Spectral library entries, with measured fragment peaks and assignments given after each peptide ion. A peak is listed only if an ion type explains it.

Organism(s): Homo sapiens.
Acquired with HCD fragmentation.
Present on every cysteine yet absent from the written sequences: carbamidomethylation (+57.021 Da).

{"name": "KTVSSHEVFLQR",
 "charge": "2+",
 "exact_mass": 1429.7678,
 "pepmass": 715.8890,
 "peaks": {"101.071": [137, "Imm-Q"],"101.107": [170, "a(1)"],"110.071": [297, "Imm-H"],"158.092": [59, "y(1)-NH3"],"173.128": [158, "int TV-CO"],"175.118": [596, "y(1)"],"201.124": [161, "int TV"],"212.140": [135, "b(2)-H2O"],"230.149": [215, "b(2)"],"286.149": [107, "y(2)-NH3"],"303.177": [119, "y(2)"],"312.192": [128, "b(3)-NH3"],"329.218": [59, "b(3)"],"416.261": [154, "y(3)"],"441.175": [57, "int SSHE"],"464.758": [188, "y(7)++"],"508.270": [125, "b(9)++"],"551.783": [298, "y(9)++"],"563.330": [311, "y(4)"],"601.318": [431, "y(10)++"],"640.338": [100, "b(6)"],"642.842": [150, "y(11)-H2O++"],"651.841": [292, "y(11)++"],"662.397": [420, "y(5)"],"706.883": [229, "prec-H2O++"],"707.390": [294, "prec-H2O++ isotope"],"769.387": [57, "b(7)"],"791.442": [544, "y(6)"],"868.456": [116, "b(8)"],"928.497": [500, "y(7)"],"1015.531": [499, "b(9)"],"1102.561": [999, "y(9)"],"1201.630": [435, "y(10)"],"1302.670": [296, "y(11)"]}}
Probability correct: 0.99

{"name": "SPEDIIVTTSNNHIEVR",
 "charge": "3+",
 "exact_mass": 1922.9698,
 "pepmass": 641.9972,
 "peaks": {"110.072": [181, "Imm-H"],"157.097": [621, "a(2)"],"175.119": [293, "y(1)"],"185.092": [527, "b(2)"],"185.165": [216, "int IV-CO"],"199.108": [102, "int PE-CO"],"201.124": [187, "int VT"],"213.161": [105, "int IV"],"227.102": [156, "int PE"],"229.119": [90, "int DI"],"245.077": [89, "int ED"],"274.188": [550, "y(2)"],"296.125": [189, "b(3)-H2O"],"314.136": [257, "b(3)"],"342.130": [331, "int PED"],"342.203": [153, "int DII"],"358.161": [223, "int EDI"],"403.229": [209, "y(3)"],"429.161": [999, "b(4)"],"455.210": [106, "int PEDI"],"484.748": [185, "y(8)++"],"514.252": [255, "a(5)"],"516.312": [304, "y(4)"],"535.276": [334, "y(9)++"],"542.248": [425, "b(5)"],"585.796": [750, "y(10)++"],"612.989": [257, "y(16)+++"],"613.324": [454, "y(16)+++ isotope"],"626.822": [99, "y(11)-NH3++"],"635.331": [876, "y(11)++"],"653.371": [219, "y(5)"],"655.333": [189, "b(6)"],"682.872": [97, "y(12)-H2O++"],"683.361": [107, "y(12)-NH3++"],"691.874": [715, "y(12)++"],"748.414": [170, "y(13)++"],"749.404": [85, "y(6)-H2O"],"767.417": [101, "y(6)"],"805.932": [258, "y(14)++"],"806.430": [306, "y(14)++ isotope"],"870.450": [191, "y(15)++"],"881.457": [208, "y(7)"],"968.489": [369, "y(8)"],"1069.549": [428, "y(9)"],"1170.593": [685, "y(10)"],"1269.658": [279, "y(11)"]}}
Probability correct: 0.99

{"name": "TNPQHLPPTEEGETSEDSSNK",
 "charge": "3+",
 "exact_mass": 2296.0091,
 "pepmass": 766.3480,
 "peaks": {"110.073": [405, "Imm-H"],"129.103": [239, "y(1)-H2O"],"187.072": [133, "int EG"],"188.104": [68, "a(2)"],"198.088": [70, "b(2)-H2O"],"199.072": [253, "b(2)-NH3"],"216.099": [611, "b(2)"],"217.083": [56, "int SE"],"223.156": [94, "int HL-CO"],"226.120": [334, "int PQ"],"251.150": [229, "int HL"],"261.157": [108, "y(2)"],"296.161": [62, "int PPT"],"348.190": [100, "y(3)"],"363.179": [417, "int PQH"],"394.710": [77, "b(7)++"],"417.208": [69, "y(4)-H2O"],"435.224": [768, "y(4)"],"457.195": [84, "int PTEE"],"476.265": [882, "int PQHL"],"550.249": [526, "y(5)"],"554.252": [111, "int PPTEE"],"561.246": [92, "b(5)-NH3"],"578.264": [124, "b(5)"],"673.346": [113, "b(6)-H2O"],"674.340": [148, "b(6)-NH3"],"679.288": [453, "y(6)"],"691.357": [776, "b(6)"],"795.337": [152, "y(15)-NH3++"],"803.842": [436, "y(15)++"],"867.375": [999, "y(8)"],"996.422": [149, "y(9)"],"1041.467": [91, "y(19)++"],"1053.442": [674, "y(10)"],"1182.476": [121, "y(11)"],"1606.683": [398, "y(15)"]}}
Probability correct: 0.99

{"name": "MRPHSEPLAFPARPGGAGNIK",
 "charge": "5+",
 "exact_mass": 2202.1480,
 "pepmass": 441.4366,
 "peaks": {"120.081": [720, "Imm-F"],"129.102": [57, "y(1)-H2O"],"130.086": [56, "y(1)-NH3"],"147.113": [79, "y(1)"],"183.149": [74, "int PL-CO"],"211.144": [44, "int PL"],"227.103": [14, "int EP"],"235.119": [17, "int PH"],"260.197": [26, "y(2)"],"261.634": [11, "b(4)++"],"271.122": [28, "b(2)-NH3"],"282.181": [40, "int PLA"],"288.149": [32, "b(2)"],"296.145": [12, "b(5)-H2O++"],"305.150": [30, "b(5)++"],"314.134": [27, "int SEP"],"325.198": [39, "int PAR"],"346.533": [187, "y(11)+++"],"360.665": [42, "b(6)-H2O++"],"369.671": [172, "b(6)++"],"409.192": [101, "b(7)-H2O++"],"418.197": [428, "b(7)++"],"431.261": [12, "y(4)"],"435.252": [12, "y(9)++"],"465.733": [19, "b(8)-H2O++"],"470.770": [123, "y(10)++"],"474.739": [311, "b(8)++"],"501.252": [31, "b(9)-H2O++"],"510.258": [264, "b(9)++"],"519.296": [999, "y(11)++"],"522.261": [74, "b(4)"],"592.830": [38, "y(12)++"],"609.293": [17, "b(5)"],"710.342": [24, "a(6)"],"713.394": [44, "y(8)"],"738.334": [202, "b(6)"],"948.470": [20, "b(8)"],"1019.509": [24, "b(9)"]}}
Probability correct: 0.99